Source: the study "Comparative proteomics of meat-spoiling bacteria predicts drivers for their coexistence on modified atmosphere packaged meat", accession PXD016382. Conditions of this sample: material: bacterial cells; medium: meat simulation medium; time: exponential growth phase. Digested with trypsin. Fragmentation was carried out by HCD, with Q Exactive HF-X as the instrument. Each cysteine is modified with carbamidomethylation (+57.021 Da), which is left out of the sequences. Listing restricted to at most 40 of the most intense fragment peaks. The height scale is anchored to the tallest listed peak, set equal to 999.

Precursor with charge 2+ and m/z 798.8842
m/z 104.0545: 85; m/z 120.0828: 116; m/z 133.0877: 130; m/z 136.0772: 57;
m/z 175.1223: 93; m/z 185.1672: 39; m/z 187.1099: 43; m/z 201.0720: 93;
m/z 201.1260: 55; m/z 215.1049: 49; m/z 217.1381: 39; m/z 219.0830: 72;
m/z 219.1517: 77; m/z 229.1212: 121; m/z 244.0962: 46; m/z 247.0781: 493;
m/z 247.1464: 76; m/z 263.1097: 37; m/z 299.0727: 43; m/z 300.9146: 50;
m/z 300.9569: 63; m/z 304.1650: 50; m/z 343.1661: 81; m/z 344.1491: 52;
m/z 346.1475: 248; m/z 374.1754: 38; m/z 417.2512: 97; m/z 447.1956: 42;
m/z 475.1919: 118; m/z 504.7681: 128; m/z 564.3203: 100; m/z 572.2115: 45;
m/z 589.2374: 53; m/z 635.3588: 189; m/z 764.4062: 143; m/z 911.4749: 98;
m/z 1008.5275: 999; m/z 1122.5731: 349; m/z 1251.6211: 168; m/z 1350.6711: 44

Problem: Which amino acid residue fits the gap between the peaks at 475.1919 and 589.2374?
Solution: The difference is 114.0455, which corresponds to asparagine (N), residue mass 114.0429.

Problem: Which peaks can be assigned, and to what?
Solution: y1 = 175.1223, y2 = 304.1650, y3 = 417.2512, y4 = 564.3203, y5 = 635.3588, y6 = 764.4062, y7 = 911.4749, y8 = 1008.5275, y8^2 = 504.7681, y9 = 1122.5731, y10 = 1251.6211, b2 = 247.0781, b3 = 346.1475, b4 = 475.1919, b5 = 589.2374, b5-NH3 = 572.2115, a2 = 219.0830, a4 = 447.1956, int DV-CO = 187.1099, int VE-CO = 201.1260, int DV = 215.1049, int VE = 229.1212, int EN = 244.0962, int VEN = 343.1661, int DVE = 344.1491, int PFE = 374.1754, immonium M = 104.0545, immonium F = 120.0828

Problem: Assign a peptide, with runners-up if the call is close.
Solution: MDVENPFEAFLER
Confidence in the match: secure, 99%

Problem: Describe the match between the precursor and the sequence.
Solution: The error is +15.6 ppm relative to the theoretical m/z of 798.8718.

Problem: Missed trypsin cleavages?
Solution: Missed cleavages: none.